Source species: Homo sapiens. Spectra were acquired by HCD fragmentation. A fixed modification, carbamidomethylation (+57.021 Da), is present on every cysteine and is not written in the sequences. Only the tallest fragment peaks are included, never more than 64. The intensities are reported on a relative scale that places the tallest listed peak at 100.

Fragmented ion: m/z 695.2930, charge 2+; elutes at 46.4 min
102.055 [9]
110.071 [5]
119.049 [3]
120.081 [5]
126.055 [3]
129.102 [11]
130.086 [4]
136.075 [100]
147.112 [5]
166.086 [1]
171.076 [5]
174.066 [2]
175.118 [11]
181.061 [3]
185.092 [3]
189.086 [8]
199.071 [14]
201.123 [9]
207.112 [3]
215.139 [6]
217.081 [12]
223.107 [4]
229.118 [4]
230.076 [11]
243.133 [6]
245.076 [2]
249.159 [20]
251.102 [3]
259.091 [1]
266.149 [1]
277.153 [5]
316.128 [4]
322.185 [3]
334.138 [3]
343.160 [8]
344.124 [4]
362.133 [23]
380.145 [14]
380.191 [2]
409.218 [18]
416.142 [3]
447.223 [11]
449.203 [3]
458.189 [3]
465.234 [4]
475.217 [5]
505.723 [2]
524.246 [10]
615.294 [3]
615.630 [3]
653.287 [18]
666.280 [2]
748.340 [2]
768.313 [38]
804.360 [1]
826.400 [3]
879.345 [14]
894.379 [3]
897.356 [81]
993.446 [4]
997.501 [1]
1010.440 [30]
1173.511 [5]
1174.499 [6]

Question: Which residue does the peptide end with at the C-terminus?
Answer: Residue: arginine (R).

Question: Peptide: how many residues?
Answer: 11 amino acid residues.

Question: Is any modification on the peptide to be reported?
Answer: The answer is no.

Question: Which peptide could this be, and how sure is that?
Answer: ESYIEDEDSFR
Estimated confidence: secure
Runners-up: -

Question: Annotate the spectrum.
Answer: 175.118: y1+, 322.185: y2+, 409.218: y3+, 524.246: y4+, 653.287: y5+, 768.313: y6+, 897.356: y7+, 1010.440: y8+, 505.723: y8++, 1173.511: y9+, 217.081: b2+, 380.145: b3+, 879.345: y7-H2O+, 199.071: b2-H2O+, 362.133: b3-H2O+, 475.217: b4-H2O+, 102.055: a1+, 189.086: a2+, 215.139: int. IE-CO, 223.107: int. SY-CO, 243.133: int. IE, 245.076: int. ED, 249.159: int. YI-CO, 251.102: int. SY, 277.153: int. YI, 120.081: F immonium, 136.075: Y immonium

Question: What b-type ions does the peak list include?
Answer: b2 and b3.

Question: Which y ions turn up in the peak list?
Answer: y1, y2, y3, y4, y5, y6, y7, y8 and y9.

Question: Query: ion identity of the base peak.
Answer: At m/z 136.075: Y immonium, corresponding to the immonium ion of tyrosine.

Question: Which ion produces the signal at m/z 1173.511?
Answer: Peak at m/z 1173.511, assigned y9+: the last 9 residues (YIEDEDSFR), charge 1+.